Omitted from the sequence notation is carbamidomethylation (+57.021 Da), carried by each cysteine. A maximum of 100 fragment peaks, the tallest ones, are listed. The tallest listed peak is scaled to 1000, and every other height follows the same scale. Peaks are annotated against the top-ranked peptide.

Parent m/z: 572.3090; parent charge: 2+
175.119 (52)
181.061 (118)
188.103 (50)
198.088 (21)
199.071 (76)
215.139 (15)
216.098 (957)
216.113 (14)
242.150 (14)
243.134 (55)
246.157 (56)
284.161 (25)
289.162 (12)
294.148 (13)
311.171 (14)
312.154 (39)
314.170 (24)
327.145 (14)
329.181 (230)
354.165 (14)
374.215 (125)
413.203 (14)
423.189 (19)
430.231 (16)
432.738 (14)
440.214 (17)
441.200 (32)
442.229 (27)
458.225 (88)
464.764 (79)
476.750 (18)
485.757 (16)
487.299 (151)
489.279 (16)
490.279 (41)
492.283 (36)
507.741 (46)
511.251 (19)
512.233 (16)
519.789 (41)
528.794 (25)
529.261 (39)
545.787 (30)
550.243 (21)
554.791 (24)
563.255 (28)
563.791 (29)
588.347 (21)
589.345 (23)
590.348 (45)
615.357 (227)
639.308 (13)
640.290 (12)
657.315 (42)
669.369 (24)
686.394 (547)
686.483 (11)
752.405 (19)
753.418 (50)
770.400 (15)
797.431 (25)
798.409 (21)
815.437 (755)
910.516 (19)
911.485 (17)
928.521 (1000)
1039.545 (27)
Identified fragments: 175.119: y1; 188.103: a2; 198.088: b2-H2O; 199.071: b2-NH3; 215.139: internal LE-CO; 216.098: b2; 242.150: internal QL; 243.134: internal LE; 246.157: y2; 311.171: b3-H2O; 312.154: b3-NH3; 314.170: internal LEA; 329.181: b3; 374.215: y3; 430.231: a4; 440.214: b4-H2O; 441.200: b4-NH3; 442.229: internal QLEA; 458.225: b4; 464.764: y8²⁺; 487.299: y4; 511.251: b5-H2O; 512.233: b5-NH3; 519.789: y9-H2O²⁺; 528.794: y9²⁺; 529.261: b5; 563.791: prec-NH3²⁺; 615.357: y5; 639.308: b6-H2O; 640.290: b6-NH3; 657.315: b6; 669.369: y6-NH3; 686.394: y6; 770.400: b7; 797.431: y7-H2O; 798.409: y7-NH3; 815.437: y7; 910.516: y8-H2O; 928.521: y8; 1039.545: y9-NH3
Peptide: SQLEAQIQAR (99%)
Chemical formula: C47H82N16O17; Monoisotopic mass: 1142.6044 Da; Precursor mass error: -0.8 ppm; Matched intensity: 88%; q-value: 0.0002; From protein: Polyadenylate-binding protein, cytoplasmic and nuclear (pab1, P31209); Location: 447-456; Neutral mass: 1142.603 Da

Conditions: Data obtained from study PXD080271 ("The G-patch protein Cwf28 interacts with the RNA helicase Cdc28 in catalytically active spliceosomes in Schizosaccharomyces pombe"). The sample was obtained from Schizosaccharomyces pombe. Conditions of this sample: strain: h- cwf28-TAP::KanMX4; genotype: Cwf28 C-terminally TAP-tagged; material: tandem affinity purification eluate from cells; treatment: bait: Cwf28-TAP; medium: YE + 5S, 32 °C; extract: tandem affinity purification, tryptic digest. Digestion protease: trypsin. Fragment spectra were generated by HCD and measured on LTQ Orbitrap Elite.